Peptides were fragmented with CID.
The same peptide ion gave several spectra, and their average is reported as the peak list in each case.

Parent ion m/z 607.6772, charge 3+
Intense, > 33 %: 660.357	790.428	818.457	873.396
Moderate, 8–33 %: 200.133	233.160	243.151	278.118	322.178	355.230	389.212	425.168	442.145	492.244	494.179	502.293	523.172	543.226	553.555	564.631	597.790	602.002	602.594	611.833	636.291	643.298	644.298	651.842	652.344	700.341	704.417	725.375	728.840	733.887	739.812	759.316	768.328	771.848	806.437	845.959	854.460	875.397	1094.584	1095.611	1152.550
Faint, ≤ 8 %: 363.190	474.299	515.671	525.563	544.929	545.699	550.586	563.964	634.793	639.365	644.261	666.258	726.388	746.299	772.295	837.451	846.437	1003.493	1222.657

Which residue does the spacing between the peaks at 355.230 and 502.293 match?
Gap 147.063: phenylalanine (F), residue mass 147.068.

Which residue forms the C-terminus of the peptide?
K (lysine).

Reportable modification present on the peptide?
Negative.

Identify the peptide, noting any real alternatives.
IQLFPQIYNHLHGLK (firm, 99%)

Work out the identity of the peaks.
b3+ = 355.230 | internal-QLF = 389.212 | a4+ = 474.299 | b4+ = 502.293 | precursor-NH3+++ = 602.002 | y10++ = 611.833 | y11-NH3++ = 651.842 | y11-NH3++ iso1 = 652.344 | y11++ = 660.357 | y6+ = 704.417 | y12-NH3++ = 725.375 | y12++ = 733.887 | y13++ = 790.428 | y7+ = 818.457 | y14-NH3++ = 845.959 | y14++ = 854.460 | y9+ = 1094.584 | y10+ = 1222.657

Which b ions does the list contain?
b3 and b4.

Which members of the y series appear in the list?
y6, y7, y9, y10, y11, y12, y13 and y14.

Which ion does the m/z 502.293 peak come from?
You are looking at b4+ at m/z 502.293, which corresponds to the first 4 residues (IQLF), charge 1+.